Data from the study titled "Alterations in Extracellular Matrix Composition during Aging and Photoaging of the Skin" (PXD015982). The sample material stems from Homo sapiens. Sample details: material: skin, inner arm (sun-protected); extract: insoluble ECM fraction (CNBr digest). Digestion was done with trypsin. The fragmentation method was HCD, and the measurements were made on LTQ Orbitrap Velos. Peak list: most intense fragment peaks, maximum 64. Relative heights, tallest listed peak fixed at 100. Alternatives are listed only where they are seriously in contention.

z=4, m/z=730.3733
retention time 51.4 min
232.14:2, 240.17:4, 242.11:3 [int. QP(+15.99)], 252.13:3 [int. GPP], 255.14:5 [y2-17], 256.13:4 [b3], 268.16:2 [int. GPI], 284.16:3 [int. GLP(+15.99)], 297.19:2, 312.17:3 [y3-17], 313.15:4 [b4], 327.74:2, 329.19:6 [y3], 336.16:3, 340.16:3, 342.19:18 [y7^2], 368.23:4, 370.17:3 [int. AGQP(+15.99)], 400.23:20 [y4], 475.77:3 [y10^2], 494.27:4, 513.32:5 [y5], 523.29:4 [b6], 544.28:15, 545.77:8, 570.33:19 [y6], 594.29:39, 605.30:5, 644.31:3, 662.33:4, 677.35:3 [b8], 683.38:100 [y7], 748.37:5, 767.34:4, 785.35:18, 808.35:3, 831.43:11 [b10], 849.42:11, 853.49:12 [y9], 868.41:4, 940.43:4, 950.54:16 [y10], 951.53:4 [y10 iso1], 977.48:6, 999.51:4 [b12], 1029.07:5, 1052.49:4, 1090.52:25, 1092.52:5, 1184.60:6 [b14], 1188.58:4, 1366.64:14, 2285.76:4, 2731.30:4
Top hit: GPTGPIGPPGPAGQP(+15.99)GDKGEGGAPGLP(+15.99)GIAGPR
Assignment confidence: very low, 30%
Alternatives: something else, moderate, 70%
Neutral mass: 2917.464 Da